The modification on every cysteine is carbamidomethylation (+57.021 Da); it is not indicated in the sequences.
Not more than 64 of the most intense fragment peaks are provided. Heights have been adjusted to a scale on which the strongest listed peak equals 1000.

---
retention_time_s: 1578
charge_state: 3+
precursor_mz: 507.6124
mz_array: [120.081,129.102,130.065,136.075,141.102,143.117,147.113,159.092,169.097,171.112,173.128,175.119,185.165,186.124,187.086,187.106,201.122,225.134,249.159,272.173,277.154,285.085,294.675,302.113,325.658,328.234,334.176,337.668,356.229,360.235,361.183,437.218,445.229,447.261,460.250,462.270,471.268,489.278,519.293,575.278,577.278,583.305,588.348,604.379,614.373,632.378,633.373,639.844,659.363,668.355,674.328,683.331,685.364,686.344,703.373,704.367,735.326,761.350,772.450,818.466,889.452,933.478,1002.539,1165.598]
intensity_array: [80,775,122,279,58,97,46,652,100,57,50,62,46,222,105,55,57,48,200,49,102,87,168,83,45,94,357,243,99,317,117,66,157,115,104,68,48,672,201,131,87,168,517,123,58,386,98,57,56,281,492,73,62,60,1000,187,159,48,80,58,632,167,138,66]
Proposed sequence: GKGIYLWDVEGRK
Assignment confidence: almost certain, 99%
Modified residues: none | Cleavages seen: 10 of 12 | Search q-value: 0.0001 | Organism: Homo sapiens
Peak identities: 129.10 y1-H2O+ | 136.08 imm. Y | 143.12 internal GI-CO | 147.11 y1+ | 159.09 imm. W | 169.10 b2-NH3+ | 171.11 internal GI | 186.12 b2+ | 225.13 b3-H2O+ | 249.16 internal IY-CO | 277.15 internal IY | 294.68 y5++ | 302.11 internal WD | 328.23 a4+ | 334.18 internal GIY | 356.23 b4+ | 360.24 y3+ | 445.23 y7++ | 447.26 internal GIYL | 462.27 internal KGIY | 471.27 y4-H2O+ | 489.28 y4+ | 519.29 b5+ | 583.31 y9++ | 588.35 y5+ | 604.38 a6+ | 632.38 b6+ | 639.84 y10++ | 668.36 y11++ | 685.36 y6-H2O+ | 686.34 y6-NH3+ | 703.37 y6+ | 889.45 y7+ | 933.48 b8+ | 1002.54 y8+ | 1165.60 y9+

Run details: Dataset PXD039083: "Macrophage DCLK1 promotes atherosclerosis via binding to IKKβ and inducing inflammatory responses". Sample origin: Homo sapiens. The digest was prepared with trypsin. Setup: Q Exactive Plus, HCD.